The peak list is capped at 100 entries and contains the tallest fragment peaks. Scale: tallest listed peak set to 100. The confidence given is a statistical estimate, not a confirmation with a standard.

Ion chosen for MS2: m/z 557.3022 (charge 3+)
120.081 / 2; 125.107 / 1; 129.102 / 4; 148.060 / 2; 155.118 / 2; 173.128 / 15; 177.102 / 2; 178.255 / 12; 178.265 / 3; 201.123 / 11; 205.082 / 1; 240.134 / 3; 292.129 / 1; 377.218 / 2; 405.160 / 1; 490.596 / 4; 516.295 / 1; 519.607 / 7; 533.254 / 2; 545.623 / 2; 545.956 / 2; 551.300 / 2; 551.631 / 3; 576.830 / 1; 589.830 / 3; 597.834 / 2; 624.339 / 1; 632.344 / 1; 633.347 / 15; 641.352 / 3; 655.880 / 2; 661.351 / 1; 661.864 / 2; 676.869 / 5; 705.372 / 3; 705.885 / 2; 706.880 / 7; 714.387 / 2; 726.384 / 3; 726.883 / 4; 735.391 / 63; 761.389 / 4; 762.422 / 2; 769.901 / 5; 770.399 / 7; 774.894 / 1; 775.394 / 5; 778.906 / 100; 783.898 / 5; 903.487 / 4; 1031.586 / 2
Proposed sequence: LSGFSFKKNKKEAGE (99%)
Elemental formula: C75H120N20O23
Backbone bonds with an ion: 13 of 14
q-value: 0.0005
Protein's organism: Homo sapiens
Stretches of unproven order: E12-A13
Peak annotations:
- y14++, 778.906
- y13++, 735.391
- a2+, 173.128
- y11++, 633.347
- b2+, 201.123
- y14+++, 519.607
- y12++, 706.880
- y14-NH3++, 770.399
- y14-H2O++, 769.901
- y7+, 775.394
- y13-NH3++, 726.883
- y8+, 903.487
- y13+++, 490.596
- y10++, 589.830
- b3-H2O+, 240.134
- y13-H2O++, 726.384
- parent-NH3+++, 551.631
- imm(F), 120.081
- y5+, 533.254
- y1+, 148.060
- y9+, 1031.586
- parent-H2O+++, 551.300
- y6+, 661.351
- int. SGF, 292.129
- y2+, 205.082
- y4+, 405.160
- y11-H2O++, 624.339
- y9++, 516.295

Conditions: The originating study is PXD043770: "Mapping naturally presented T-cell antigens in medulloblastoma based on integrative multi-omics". Source species: Homo sapiens. Conditions of this sample: material: brain tumor tissue; clinical group: medulloblastoma; extract: HLA class II immunoprecipitation (Tü39 and L243). Note that the peptides were measured with no protease digestion. MS instrument: Orbitrap Fusion Lumos | fragmentation: HCD.